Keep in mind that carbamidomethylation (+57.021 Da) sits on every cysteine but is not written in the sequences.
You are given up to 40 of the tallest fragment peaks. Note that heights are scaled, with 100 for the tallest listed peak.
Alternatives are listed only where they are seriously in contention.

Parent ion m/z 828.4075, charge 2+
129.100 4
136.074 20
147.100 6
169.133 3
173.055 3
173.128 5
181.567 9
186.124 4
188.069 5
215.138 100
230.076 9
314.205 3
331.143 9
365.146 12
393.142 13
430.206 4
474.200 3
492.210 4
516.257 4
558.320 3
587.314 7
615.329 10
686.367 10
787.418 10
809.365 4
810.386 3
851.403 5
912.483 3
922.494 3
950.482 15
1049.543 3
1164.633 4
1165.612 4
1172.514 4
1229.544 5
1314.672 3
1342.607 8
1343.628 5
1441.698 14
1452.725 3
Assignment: DGGYVYTAGKCGLVPV
Reliability: near certain
Mods: only the fixed ones
Intensity explained: 61%
Bonds covered: 8 of 15
From protein: Lactotransferrin (LTF, P02788)
Organism: Homo sapiens
Observed mass: 1654.800 Da
Residues the ladder does not order: D1-G2, Y6-C11, P15-V16
Annotation:
  215.138 y2
  314.205 y3
  173.055 b2
  230.076 b3
  393.142 b4
  492.210 b5
  1172.514 b11
  1229.544 b12
  1342.607 b13
  1441.698 b14
  474.200 b5-H2O
  365.146 a4
  186.124 int(GK)
  331.143 int(CGL)
  136.074 immonium Y

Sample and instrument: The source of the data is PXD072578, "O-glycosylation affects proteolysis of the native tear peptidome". Sample species: Homo sapiens. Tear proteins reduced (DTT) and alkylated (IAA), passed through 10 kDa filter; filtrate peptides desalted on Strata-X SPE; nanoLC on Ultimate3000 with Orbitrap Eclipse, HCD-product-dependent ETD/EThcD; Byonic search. Recorded for this sample: material: tear fluid; extract: endogenous peptides (10 kDa filtrate). The peptides went into the measurement without being digested by a protease. The mass spectrometer used was Orbitrap Eclipse, with HCD as the fragmentation method.